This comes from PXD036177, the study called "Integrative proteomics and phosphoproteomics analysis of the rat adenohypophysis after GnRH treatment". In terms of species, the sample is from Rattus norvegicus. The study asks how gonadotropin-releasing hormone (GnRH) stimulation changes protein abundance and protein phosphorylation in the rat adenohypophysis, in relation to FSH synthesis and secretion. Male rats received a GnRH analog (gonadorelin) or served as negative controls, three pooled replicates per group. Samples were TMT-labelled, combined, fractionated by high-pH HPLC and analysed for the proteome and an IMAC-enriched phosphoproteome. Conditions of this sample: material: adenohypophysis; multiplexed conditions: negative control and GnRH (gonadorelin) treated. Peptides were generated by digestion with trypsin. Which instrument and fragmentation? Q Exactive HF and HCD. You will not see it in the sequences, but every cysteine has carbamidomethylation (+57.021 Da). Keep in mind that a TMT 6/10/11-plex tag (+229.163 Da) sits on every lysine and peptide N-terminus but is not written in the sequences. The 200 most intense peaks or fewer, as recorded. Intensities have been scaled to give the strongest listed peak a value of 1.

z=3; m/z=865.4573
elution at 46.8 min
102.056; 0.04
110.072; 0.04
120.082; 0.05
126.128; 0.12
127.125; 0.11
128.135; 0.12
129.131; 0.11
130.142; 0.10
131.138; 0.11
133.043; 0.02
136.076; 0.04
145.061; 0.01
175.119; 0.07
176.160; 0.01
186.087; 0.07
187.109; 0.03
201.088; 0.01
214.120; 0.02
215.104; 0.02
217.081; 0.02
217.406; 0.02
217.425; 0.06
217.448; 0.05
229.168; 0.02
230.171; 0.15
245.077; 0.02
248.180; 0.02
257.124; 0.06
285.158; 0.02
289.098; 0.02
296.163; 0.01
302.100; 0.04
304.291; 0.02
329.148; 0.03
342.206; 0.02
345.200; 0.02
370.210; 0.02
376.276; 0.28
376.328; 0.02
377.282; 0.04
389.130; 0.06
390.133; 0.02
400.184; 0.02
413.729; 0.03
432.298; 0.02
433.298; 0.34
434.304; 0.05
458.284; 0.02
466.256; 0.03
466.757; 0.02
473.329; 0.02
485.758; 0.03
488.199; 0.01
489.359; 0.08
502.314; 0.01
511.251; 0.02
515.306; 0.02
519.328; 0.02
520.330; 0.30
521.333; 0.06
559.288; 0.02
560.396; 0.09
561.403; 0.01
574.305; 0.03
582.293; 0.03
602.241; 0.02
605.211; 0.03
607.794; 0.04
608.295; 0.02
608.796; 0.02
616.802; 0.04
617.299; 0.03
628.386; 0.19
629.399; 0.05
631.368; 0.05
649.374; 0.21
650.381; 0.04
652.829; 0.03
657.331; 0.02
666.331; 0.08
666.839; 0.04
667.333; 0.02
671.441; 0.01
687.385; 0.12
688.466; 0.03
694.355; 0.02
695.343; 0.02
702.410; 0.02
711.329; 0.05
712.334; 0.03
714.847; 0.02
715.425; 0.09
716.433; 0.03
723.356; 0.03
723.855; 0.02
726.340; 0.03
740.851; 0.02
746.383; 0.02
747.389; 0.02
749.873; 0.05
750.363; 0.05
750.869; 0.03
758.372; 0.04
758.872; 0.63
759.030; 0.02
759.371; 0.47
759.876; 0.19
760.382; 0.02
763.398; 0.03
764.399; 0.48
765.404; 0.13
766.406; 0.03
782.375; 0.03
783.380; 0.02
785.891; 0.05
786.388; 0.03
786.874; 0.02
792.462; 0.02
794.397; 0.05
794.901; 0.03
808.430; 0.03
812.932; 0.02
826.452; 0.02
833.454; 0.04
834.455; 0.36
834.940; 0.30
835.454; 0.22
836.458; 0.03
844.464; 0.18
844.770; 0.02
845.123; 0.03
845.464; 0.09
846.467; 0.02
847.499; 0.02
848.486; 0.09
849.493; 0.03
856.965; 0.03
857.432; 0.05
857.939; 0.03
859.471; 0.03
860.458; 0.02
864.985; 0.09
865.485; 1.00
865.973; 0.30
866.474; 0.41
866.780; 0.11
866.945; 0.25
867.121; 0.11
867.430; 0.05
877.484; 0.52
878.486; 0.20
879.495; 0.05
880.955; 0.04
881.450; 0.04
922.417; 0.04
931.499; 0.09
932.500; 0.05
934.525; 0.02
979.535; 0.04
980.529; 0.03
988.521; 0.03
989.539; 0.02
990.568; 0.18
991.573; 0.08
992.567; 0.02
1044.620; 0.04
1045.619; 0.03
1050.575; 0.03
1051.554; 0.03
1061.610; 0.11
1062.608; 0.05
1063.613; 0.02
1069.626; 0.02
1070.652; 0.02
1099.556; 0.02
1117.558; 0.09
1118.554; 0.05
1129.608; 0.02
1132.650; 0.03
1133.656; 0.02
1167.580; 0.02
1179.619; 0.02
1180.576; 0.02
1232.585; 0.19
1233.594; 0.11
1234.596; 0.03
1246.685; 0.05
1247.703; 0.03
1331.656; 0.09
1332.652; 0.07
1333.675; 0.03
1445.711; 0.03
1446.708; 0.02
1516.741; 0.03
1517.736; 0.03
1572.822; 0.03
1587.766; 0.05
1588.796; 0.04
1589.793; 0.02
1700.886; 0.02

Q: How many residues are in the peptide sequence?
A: It contains 20 residues.

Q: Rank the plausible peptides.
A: ESQIFPPTTGGAEAMCQALK
Estimated probability: 0.90

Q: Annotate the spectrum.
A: y1 at 376.276, y2 at 489.359, y3 at 560.396, y4 at 688.466, y5 at 848.486, y6 at 979.535, y7 at 1050.575, y8 at 1179.619, y15²⁺ at 880.955, b3 at 574.305, b4 at 687.385, b5 at 834.455, b6 at 931.499, b8 at 1129.608, y4-NH3 at 671.441, immonium E at 102.056, immonium F at 120.082, immonium C(cam) at 133.043, whole tag at 230.171, tag reporter at 126.128, tag reporter at 127.125, tag reporter at 128.135, tag reporter at 129.131, tag reporter at 130.142, tag reporter at 131.138, y1 13C at 377.282, y3 13C at 561.403, b5 13C at 835.454, b5 13C2 at 836.458, y5 13C at 849.493, y15²⁺ 13C at 881.450, b6 13C at 932.500